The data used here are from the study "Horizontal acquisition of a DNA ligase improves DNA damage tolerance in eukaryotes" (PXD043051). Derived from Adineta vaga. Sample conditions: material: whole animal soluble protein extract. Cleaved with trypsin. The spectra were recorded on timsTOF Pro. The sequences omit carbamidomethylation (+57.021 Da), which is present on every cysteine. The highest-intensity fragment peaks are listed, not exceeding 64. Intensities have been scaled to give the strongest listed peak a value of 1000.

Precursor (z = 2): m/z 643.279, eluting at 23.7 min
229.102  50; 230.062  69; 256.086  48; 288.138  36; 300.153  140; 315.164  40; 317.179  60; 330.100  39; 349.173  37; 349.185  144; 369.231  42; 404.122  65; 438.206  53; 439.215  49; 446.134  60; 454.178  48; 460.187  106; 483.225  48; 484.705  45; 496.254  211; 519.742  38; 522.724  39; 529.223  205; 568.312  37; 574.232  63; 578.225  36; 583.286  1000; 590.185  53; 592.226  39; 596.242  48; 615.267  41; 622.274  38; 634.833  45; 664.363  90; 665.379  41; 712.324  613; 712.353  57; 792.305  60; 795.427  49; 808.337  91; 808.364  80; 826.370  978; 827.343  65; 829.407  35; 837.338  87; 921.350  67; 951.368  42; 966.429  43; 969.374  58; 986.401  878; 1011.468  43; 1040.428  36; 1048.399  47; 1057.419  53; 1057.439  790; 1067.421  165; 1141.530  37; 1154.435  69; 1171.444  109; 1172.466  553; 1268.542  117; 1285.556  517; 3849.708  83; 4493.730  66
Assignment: IDACNESFSSR (99%)
Mods: only the fixed ones; Matched intensity: 71%; Cleavages seen: 8 of 10; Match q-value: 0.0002; Measured neutral mass: 1284.543 Da
Peaks accounted for:
229.102  50 (unknown); 230.062  69 (unknown); 256.086  48 (unknown); 288.138  36 (unknown); 300.153  140 (b3); 315.164  40 (unknown); 317.179  60 (unknown); 330.100  39 (unknown); 349.173  37 (unknown); 349.185  144 (y3); 369.231  42 (unknown); 404.122  65 (internal-CNE); 438.206  53 (unknown); 439.215  49 (unknown); 446.134  60 (unknown); 454.178  48 (unknown); 460.187  106 (b4); 483.225  48 (unknown); 484.705  45 (unknown); 496.254  211 (y4); 519.742  38 (unknown); 522.724  39 (unknown); 529.223  205 (y9++); 568.312  37 (unknown); 574.232  63 (b5); 578.225  36 (y10-NH3++); 583.286  1000 (y5); 590.185  53 (unknown); 592.226  39 (unknown); 596.242  48 (unknown); 615.267  41 (unknown); 622.274  38 (unknown); 634.833  45 (unknown); 664.363  90 (unknown); 665.379  41 (unknown); 712.324  613 (y6); 712.353  57 (unknown); 792.305  60 (unknown); 795.427  49 (unknown); 808.337  91 (unknown); 808.364  80 (y7-H2O); 826.370  978 (y7); 827.343  65 (unknown); 829.407  35 (unknown); 837.338  87 (unknown); 921.350  67 (unknown); 951.368  42 (unknown); 966.429  43 (unknown); 969.374  58 (y8-NH3); 986.401  878 (y8); 1011.468  43 (unknown); 1040.428  36 (unknown); 1048.399  47 (unknown); 1057.419  53 (unknown); 1057.439  790 (y9); 1067.421  165 (unknown); 1141.530  37 (unknown); 1154.435  69 (unknown); 1171.444  109 (unknown); 1172.466  553 (y10); 1268.542  117 (unknown); 1285.556  517 (p); 3849.708  83 (unknown); 4493.730  66 (unknown)